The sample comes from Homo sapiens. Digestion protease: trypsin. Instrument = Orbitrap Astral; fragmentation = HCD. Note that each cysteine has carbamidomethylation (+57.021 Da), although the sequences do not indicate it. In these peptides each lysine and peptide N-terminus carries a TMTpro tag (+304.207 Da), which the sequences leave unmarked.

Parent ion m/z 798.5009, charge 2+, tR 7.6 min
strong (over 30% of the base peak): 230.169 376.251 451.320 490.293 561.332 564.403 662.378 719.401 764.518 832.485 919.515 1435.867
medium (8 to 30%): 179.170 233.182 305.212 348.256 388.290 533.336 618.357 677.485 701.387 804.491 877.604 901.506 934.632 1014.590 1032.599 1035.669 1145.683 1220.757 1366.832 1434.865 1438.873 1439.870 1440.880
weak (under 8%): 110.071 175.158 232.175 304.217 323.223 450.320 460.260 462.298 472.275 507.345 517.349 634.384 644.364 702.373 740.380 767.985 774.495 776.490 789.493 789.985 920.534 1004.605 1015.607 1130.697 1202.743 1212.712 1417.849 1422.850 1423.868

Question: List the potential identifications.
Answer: ANATGISLIK [99%]

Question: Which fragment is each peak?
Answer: 451.32 y1+ +K, 564.40 y2+ +I, 677.49 y3+ +L, 764.52 y4+ +S, 877.60 y5+ +I, 934.63 y6+ +G, 1035.67 y7+ +T, 1220.76 y9+ +NA, 376.25 b1+ +A, 490.29 b2+ +N, 561.33 b3+ +A, 662.38 b4+ +T, 719.40 b5+ +G, 832.49 b6+ +I, 919.52 b7+ +S, 1032.60 b8+ +L, 1145.68 b9+ +I, 1202.74 y9-H2O+, 644.36 b4-H2O+, 701.39 b5-H2O+, 702.37 b5-NH3+, 901.51 b7-H2O+, 1014.59 b8-H2O+, 348.26 a1+, 462.30 a2+, 533.34 a3+, 634.38 a4+, 804.49 a6+, 1004.61 a8+, 789.49 p-H2O++, 789.99 p-NH3++, 305.21 cleaved tag